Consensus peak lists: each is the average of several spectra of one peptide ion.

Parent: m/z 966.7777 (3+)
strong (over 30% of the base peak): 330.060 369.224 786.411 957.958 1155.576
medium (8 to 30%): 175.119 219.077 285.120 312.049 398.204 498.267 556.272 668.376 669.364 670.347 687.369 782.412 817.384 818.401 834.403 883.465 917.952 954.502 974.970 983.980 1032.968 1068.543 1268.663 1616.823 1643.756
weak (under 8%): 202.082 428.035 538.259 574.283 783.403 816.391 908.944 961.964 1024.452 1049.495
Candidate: NSTLSALM[Oxidation]PSETSS[Phospho]QISNATNGIEPPR
Estimated confidence: 30%
Close rivals: NSTLSALM[Oxidation]PSETS[Phospho]SQISNATNGIEPPR, 30%; NSTLSALM[Oxidation]PS[Phospho]ETSSQISNATNGIEPPR, 20%; NSTLSALM[Oxidation]PSET[Phospho]SSQISNATNGIEPPR, 20%
The peaks do not settle the modification site.
From protein: Ribonucleoside-diphosphate reductase 1 subunit alpha (nrdA, P00452)
Residues: 613-639
Fragment annotation (best match): 175.119 -> y1; 202.082 -> b2; 285.120 -> b3-H2O; 369.224 -> y3; 398.204 -> b4-H2O; 498.267 -> y4; 556.272 -> b6-H2O; 574.283 -> b6; 668.376 -> y6; 670.347 -> b7-NH3; 687.369 -> b7; 782.412 -> y7; 783.403 -> y7+i; 816.391 -> b8-H2O; 817.384 -> b8-NH3; 818.401 -> b8-NH3+i; 834.403 -> b8; 883.465 -> y8; 954.502 -> y9; 983.980 -> y19-H3PO4^2; 1024.452 -> y19-NH3^2; 1032.968 -> y19^2; 1068.543 -> y10; 1155.576 -> y11; 1268.663 -> y12

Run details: The sample comes from Escherichia coli. Fragmentation used: HCD.